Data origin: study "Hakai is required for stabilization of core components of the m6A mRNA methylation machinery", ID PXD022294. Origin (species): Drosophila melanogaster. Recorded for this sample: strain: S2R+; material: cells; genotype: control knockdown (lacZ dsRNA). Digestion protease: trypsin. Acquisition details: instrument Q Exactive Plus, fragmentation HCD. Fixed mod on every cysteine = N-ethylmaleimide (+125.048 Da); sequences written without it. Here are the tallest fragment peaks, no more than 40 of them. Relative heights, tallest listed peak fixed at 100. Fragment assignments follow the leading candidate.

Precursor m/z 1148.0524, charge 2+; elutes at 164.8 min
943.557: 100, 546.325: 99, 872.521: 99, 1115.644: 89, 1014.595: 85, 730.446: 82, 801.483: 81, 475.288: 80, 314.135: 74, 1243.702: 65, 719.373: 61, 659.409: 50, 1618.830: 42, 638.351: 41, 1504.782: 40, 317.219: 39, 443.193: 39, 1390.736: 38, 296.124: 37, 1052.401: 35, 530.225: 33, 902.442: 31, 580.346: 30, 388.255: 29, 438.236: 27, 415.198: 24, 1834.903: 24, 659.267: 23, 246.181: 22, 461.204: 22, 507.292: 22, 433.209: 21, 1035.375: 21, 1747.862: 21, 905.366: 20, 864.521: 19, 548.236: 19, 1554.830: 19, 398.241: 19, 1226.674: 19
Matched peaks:
ion	m/z
y2	246.18
y3	317.22
y4	388.26
y5	475.29
y6	546.33
y7	659.41
y8	730.45
y9	801.48
y10	872.52
y11	943.56
y12	1014.60
y13	1115.64
y14	1243.70
y15	1390.74
y16	1504.78
y17	1618.83
y18	1747.86
y19	1834.90
b3	314.14
b4	461.20
b5	548.24
b8	905.37
b9	1052.40
y14-NH3	1226.67
y17-CH4SO	1554.83
b3-H2O	296.12
b4-H2O	443.19
b5-H2O	530.23
b6-H2O	659.27
b9-NH3	1035.38
a4	433.21
Peptide call: [Delta:H(2)C(2)]-EGTFSENNM[Oxidation]QTAAAAALASAAVK
Estimated confidence: 80%
Could also be: anything else (20%)
Measured neutral mass: 2294.090 Da